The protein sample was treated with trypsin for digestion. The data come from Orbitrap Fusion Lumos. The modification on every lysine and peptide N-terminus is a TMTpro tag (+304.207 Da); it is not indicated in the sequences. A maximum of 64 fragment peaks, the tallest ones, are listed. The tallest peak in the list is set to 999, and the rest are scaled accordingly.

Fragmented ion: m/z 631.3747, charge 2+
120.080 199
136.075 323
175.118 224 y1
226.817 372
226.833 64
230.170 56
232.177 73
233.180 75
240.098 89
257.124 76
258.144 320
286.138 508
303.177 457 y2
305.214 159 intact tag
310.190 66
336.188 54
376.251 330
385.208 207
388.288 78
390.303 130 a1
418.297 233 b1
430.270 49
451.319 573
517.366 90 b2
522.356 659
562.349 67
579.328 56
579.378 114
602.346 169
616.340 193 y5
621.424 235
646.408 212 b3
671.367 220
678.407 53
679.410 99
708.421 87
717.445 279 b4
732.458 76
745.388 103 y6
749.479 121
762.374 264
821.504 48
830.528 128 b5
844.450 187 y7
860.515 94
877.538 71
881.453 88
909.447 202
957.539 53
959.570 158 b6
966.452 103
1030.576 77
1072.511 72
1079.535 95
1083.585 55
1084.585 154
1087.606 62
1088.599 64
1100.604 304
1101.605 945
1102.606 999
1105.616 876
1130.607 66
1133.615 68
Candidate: IVEALEQR
Confidence: firm
Other candidates: none close
PTMs: only the fixed ones | Elemental formula: C49[13C]7H97N13[15N]2O17 | Mass error: -1.1 ppm | Matched intensity: 20% | Bond coverage: 7 of 7
Probable second peptide in the scan: AFGVHIEEEGLAYR (3+), giving 579.328 [y5] | 679.410 [b4] | 966.452 [y8] | 1079.535 [y9]